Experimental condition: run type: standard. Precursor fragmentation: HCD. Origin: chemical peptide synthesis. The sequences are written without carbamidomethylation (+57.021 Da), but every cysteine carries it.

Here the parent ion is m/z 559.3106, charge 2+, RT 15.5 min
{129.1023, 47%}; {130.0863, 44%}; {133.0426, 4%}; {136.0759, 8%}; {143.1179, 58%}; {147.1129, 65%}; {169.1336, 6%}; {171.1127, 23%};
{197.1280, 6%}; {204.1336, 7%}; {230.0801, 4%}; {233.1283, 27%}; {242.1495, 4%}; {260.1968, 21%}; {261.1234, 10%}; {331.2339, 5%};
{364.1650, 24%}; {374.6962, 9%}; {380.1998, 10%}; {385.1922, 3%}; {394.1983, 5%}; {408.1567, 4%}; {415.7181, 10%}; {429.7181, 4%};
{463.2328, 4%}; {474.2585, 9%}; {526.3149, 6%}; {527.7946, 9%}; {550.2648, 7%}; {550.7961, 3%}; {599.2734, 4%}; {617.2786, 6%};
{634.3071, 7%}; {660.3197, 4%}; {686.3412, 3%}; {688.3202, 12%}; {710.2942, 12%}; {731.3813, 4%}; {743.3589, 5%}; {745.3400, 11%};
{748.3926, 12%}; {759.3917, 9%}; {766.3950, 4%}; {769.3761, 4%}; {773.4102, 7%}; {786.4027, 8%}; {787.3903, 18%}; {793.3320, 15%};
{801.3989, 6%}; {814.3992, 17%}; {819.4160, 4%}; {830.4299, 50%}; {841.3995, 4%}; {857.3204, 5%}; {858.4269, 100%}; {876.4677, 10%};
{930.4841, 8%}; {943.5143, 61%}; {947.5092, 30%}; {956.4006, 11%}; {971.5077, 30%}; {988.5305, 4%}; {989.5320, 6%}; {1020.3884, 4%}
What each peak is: y1 (147.1129) | y2 (260.1968) | y3 (331.2339) | y7 (876.4677) | y8 (947.5092) | y8(2+) (474.2585) | b2 (171.1127) | b3 (242.1495) | b5 (526.3149) | b6 (686.3412) | b7 (787.3903) | b7(2+) (394.1983) | b8 (858.4269) | b8(2+) (429.7181) | b9 (971.5077) | y1-H2O (129.1023) | y1-NH3 (130.0863) | y6-NH3 (731.3813) | y8-NH3 (930.4841) | b7-H2O (769.3761) | b7-H2O(2+) (385.1922) | b8-NH3 (841.3995) | a2 (143.1179) | a7 (759.3917) | a8 (830.4299) | a9 (943.5143) | parent-NH3(2+) (550.7961) | imm C(cam) (133.0426)
Peptide call: GIAQRCTAIK
How sure: high
Mods: only the fixed ones | Formula: C46H84N16O14S | Precursor mass error: -0.6 ppm | Matched intensity: 67% | Measured neutral mass: 1116.607 Da | Order not shown by the fragments: G1-I2, Q4-R5